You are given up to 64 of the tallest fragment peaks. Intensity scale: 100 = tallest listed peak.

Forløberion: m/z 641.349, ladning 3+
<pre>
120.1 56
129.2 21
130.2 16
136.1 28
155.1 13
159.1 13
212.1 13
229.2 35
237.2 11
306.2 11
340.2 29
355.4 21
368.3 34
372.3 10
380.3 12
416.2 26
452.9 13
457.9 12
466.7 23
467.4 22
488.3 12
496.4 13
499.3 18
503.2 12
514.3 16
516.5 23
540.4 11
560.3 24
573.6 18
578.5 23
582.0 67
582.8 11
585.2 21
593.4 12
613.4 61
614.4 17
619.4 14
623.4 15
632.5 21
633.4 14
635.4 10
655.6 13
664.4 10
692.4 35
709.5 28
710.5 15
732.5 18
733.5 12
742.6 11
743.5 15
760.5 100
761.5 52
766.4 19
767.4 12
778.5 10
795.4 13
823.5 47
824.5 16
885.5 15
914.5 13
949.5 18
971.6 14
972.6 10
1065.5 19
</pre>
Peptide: KLNSAVFPGGQGGPLMHVI (firm, 99%)
Calculated monoisotopic mass: 1921.0244 Da; Backbone bonds with an ion: 11 of 18; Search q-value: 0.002; Termini: one end was not made by the enzyme; Residues whose order the peaks leave open: K1-A5, P14-L15, H17-I19
Annotated peaks:
<pre>
120.1 56 [immonium F]
129.2 21 [unassigned]
130.2 16 [unassigned]
136.1 28 [unassigned]
155.1 13 [unassigned]
159.1 13 [unassigned]
212.1 13 [unassigned]
229.2 35 [unassigned]
237.2 11 [unassigned]
306.2 11 [unassigned]
340.2 29 [unassigned]
355.4 21 [y6(2+)]
368.3 34 [y3]
372.3 10 [unassigned]
380.3 12 [unassigned]
416.2 26 [unassigned]
452.9 13 [unassigned]
457.9 12 [b9(2+)]
466.7 23 [unassigned]
467.4 22 [unassigned]
488.3 12 [unassigned]
496.4 13 [b5-18]
499.3 18 [y4]
503.2 12 [unassigned]
514.3 16 [b5]
516.5 23 [unassigned]
540.4 11 [unassigned]
560.3 24 [unassigned]
573.6 18 [unassigned]
578.5 23 [unassigned]
582.0 67 [y12(2+)]
582.8 11 [unassigned]
585.2 21 [unassigned]
593.4 12 [unassigned]
613.4 61 [b6]
614.4 17 [b6 M+1]
619.4 14 [unassigned]
623.4 15 [unassigned]
632.5 21 [unassigned]
633.4 14 [unassigned]
635.4 10 [p-18(3+)]
655.6 13 [y13(2+)]
664.4 10 [unassigned]
692.4 35 [y6-17]
709.5 28 [y6]
710.5 15 [y6 M+1]
732.5 18 [a7]
733.5 12 [unassigned]
742.6 11 [unassigned]
743.5 15 [b7-17]
760.5 100 [b7]
761.5 52 [b7 M+1]
766.4 19 [y7]
767.4 12 [unassigned]
778.5 10 [unassigned]
795.4 13 [unassigned]
823.5 47 [y8]
824.5 16 [y8 M+1]
885.5 15 [unassigned]
914.5 13 [b9]
949.5 18 [unassigned]
971.6 14 [b10]
972.6 10 [b10 M+1]
1065.5 19 [y11]
</pre>

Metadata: Proteins were digested with trypsin. Acquired on Orbitrap Fusion with HCD. The fragment scans are low resolution (about ±0.5 m/z).